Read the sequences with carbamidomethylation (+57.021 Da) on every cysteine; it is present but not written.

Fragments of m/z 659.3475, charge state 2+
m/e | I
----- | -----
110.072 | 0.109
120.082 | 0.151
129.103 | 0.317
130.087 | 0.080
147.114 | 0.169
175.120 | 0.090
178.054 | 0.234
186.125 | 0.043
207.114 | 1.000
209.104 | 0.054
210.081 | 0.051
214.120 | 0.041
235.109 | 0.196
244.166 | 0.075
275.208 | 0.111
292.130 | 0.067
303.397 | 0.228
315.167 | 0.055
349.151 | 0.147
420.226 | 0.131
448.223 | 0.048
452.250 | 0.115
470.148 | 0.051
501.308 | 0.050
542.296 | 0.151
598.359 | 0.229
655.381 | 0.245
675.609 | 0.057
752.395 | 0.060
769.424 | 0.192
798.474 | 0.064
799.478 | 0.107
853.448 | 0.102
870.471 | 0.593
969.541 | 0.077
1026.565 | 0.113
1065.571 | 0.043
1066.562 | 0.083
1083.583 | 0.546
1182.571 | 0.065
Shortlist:
- SFGGVTNGPPEKK (0.99)
PTMs: none | Precursor mass error: +6.1 ppm | Intensity explained: 81% | Backbone bonds with an ion: 10 of 12 | Residues the ladder does not order: S1-F2, P10-E11
Ion assignments:
ion	m/z
a2	207.114
y8	870.471
y11	1083.583
y1-H2O	129.103
y6	655.381
y5	598.359
b2	235.109
y7	769.424
y1	147.114
y11 2+	542.296
imm(F)	120.082
b4	349.151
a5	420.226
internal PPEK	452.250
y10	1026.565
y2	275.208
y8-NH3	853.448
y11-NH3	1066.562
y1-NH3	130.087
y9	969.541
b3	292.130
y7-NH3	752.395
internal VTN	315.167
y4	501.308
b5	448.223
y11-H2O	1065.571
internal GGV	214.120

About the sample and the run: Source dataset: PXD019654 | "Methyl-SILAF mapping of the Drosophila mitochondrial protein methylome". The sample was sourced from Drosophila melanogaster. Digested with trypsin. Fragmented by HCD.